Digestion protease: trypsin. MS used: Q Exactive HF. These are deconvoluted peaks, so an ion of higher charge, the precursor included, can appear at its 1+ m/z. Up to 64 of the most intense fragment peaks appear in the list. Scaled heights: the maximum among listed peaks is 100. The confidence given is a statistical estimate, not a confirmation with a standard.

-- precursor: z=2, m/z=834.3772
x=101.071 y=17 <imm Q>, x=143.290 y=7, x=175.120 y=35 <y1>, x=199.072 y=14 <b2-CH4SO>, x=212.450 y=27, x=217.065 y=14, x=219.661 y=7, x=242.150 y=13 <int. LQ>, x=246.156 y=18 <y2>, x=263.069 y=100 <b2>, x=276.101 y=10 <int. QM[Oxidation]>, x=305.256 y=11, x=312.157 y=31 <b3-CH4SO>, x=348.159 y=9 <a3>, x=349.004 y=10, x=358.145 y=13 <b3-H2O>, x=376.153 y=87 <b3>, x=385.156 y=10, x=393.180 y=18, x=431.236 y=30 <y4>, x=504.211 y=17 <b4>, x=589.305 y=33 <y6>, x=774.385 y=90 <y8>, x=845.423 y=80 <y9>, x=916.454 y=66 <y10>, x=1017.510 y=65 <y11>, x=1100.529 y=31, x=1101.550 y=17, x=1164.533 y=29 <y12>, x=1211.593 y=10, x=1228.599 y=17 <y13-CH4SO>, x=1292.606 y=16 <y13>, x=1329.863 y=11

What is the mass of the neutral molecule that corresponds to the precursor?
Neutral mass = 2 × (m/z − 1.00728) = 1666.740 Da.

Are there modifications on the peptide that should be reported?
Yes, the peptide bears oxidation on M1 and oxidation on M5.

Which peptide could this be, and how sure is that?
M[Oxidation]DLQM[Oxidation]TAAGQSAGQAR (confident, 99%)

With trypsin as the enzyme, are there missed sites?
No missed cleavages.

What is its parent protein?
Membrane protein (H16_A0993, Q0KCY5), residues 164 to 179.